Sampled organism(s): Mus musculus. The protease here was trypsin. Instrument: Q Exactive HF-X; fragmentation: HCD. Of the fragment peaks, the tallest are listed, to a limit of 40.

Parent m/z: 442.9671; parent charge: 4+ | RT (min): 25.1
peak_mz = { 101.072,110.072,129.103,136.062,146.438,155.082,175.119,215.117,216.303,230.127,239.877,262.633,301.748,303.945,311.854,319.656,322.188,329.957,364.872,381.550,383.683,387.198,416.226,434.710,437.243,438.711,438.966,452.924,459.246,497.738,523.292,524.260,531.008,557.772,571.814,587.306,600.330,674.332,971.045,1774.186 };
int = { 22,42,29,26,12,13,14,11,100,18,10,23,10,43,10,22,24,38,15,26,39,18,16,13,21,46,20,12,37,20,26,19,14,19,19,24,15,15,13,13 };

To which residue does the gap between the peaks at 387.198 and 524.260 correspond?
The observed gap, 137.062, agrees with the residue mass of histidine (H), 137.059.

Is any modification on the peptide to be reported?
Negative.

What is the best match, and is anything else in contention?
RTEHNQVETSQHFR, probability 0.99

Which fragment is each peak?
p-NH3 4+ = 438.711, H immonium = 110.072, b6 2+ = 383.683, y3 = 459.246, y2 = 322.188, y4 = 587.306, b4 2+ = 262.633, b5 2+ = 319.656, Q immonium = 101.072, p-NH3 4+ 13C = 438.966, b8 2+ = 497.738, y9-NH3 2+ = 557.772, b4 = 524.260, b3 = 387.198, y3 2+ = 230.127, y5 = 674.332, y1 = 175.119

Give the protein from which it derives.
Isoform Epsilon of Lamina-associated polypeptide 2, isoforms beta/delta/epsilon/gamma (Tmpo, Q61029-3), residues 215 to 228.